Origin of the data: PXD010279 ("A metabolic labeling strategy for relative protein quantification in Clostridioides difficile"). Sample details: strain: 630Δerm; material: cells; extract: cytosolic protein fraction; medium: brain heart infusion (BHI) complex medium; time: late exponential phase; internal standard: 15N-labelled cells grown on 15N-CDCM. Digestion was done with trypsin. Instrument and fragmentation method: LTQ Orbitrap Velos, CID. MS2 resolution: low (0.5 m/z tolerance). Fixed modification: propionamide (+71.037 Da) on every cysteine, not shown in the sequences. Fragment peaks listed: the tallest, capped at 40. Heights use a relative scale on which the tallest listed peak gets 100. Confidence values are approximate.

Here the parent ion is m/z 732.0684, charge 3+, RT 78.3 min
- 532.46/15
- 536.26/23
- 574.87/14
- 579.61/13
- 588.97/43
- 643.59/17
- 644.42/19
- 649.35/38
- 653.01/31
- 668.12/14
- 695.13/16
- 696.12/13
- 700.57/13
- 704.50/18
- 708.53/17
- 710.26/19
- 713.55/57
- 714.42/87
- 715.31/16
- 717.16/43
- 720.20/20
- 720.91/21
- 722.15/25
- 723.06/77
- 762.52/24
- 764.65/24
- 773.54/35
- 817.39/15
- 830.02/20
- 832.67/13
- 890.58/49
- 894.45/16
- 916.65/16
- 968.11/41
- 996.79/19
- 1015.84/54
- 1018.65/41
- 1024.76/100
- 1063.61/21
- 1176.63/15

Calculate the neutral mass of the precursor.
Using (m/z − 1.00728) × 3, the mass is 2193.183 Da.

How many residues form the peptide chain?
Residues: 19.

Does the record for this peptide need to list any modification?
No, none.

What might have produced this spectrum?
ATVHPQVTDNIQQIIEFIK [99%]

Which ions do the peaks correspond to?
ion	m/z
b10(2+)	532.46
y4	536.26
b11(2+)	588.97
y5	649.35
b12(2+)	653.01
b13(2+)	717.16
y6	762.52
b14-H2O(2+)	764.65
b14(2+)	773.54
b15(2+)	830.02
y7	890.58
b16(2+)	894.45
b17(2+)	968.11
y8	1018.65
b18(2+)	1024.76
b10	1063.61
b11	1176.63

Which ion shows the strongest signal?
The annotation at m/z 1024.76 is b18(2+), which stands for the first 18 residues (ATVHPQVTDNIQQIIEFI), charge 2+.